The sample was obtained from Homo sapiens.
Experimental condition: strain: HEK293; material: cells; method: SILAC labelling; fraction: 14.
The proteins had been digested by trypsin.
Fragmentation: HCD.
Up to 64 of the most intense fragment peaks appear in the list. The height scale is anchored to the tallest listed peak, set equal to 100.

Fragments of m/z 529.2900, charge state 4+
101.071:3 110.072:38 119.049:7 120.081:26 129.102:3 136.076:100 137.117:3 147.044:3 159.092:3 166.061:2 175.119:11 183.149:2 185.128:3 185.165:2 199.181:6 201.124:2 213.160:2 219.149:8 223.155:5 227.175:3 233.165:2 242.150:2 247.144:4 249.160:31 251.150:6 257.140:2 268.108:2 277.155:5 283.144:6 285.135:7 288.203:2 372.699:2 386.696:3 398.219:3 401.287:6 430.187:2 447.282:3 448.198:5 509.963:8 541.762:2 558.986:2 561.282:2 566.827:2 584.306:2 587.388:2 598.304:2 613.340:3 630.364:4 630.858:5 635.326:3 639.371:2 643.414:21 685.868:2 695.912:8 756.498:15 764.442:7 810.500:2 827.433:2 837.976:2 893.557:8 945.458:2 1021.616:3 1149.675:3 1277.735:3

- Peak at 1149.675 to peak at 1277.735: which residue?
  With a residue mass of 128.059, glutamine (Q) matches the gap of 128.060.

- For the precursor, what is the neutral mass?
  Neutral mass: 2113.131 Da; formula: (m/z − 1.00728) × 4.

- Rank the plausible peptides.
  YLYFHLQQQHLIELIR [0.90]

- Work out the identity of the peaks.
  101.071 (Q immonium), 110.072 (H immonium), 120.081 (F immonium), 136.076 (Y immonium), 175.119 (y1), 199.181 (int. LI-CO), 223.155 (int. HL-CO), 227.175 (int. LI), 242.150 (int. LQ), 249.160 (a2), 251.150 (int. HL), 257.140 (int. FH-CO), 277.155 (b2), 285.135 (int. FH), 288.203 (y2), 398.219 (int. FHL), 401.287 (y3), 447.282 (y7 2+), 448.198 (int. YFH), 509.963 (y12 3+), 558.986 (y13 3+), 561.282 (int. LYFH), 566.827 (y9-NH3 2+), 613.340 (y14 3+), 630.364 (y10-H2O 2+), 630.858 (y10-NH3 2+), 639.371 (y10 2+), 643.414 (y5), 695.912 (y11 2+), 756.498 (y6), 764.442 (y12 2+), 837.976 (y13 2+), 893.557 (y7), 1021.616 (y8), 1149.675 (y9), 1277.735 (y10)

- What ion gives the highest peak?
  The m/z 136.076 peak is Y immonium, meaning the immonium ion of tyrosine.

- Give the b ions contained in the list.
  b2.